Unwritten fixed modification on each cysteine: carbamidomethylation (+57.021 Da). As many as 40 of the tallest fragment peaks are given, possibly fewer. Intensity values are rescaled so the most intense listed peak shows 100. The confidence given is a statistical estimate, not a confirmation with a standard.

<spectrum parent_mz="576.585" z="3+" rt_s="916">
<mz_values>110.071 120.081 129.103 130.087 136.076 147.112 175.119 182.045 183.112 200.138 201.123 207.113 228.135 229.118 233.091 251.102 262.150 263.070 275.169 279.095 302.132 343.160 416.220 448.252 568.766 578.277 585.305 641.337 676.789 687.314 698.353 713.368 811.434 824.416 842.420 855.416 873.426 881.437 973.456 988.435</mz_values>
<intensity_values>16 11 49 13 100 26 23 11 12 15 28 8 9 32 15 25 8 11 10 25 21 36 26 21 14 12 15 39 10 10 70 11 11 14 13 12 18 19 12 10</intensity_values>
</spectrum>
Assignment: IDM[Oxidation]SEYMEQHSVSR - very strong, 99%
Molecular formula: C70H110N20O27S2
Intensity explained: 38%
Measured neutral mass: 1726.733 Da
Fragment matches: 175.119 -> y1; 262.150 -> y2; 448.252 -> y4; 585.305 -> y5; 713.368 -> y6; 842.420 -> y7; 973.456 -> y8; 568.766 -> y9^2; 676.789 -> y11^2; 229.118 -> b2; 824.416 -> y7-H2O; 201.123 -> a2; 110.071 -> Imm-H; 136.076 -> Imm-Y

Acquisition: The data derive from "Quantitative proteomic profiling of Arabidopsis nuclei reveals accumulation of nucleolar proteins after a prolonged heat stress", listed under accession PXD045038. Derived from Arabidopsis thaliana. Sample details: strain: Col-0; material: seedling nuclei; time: 15-day-old seedlings; medium: MS medium with 1% sucrose; extract: nuclear protein extract. Proteolysis was carried out with trypsin. Instrument used: Q Exactive Plus.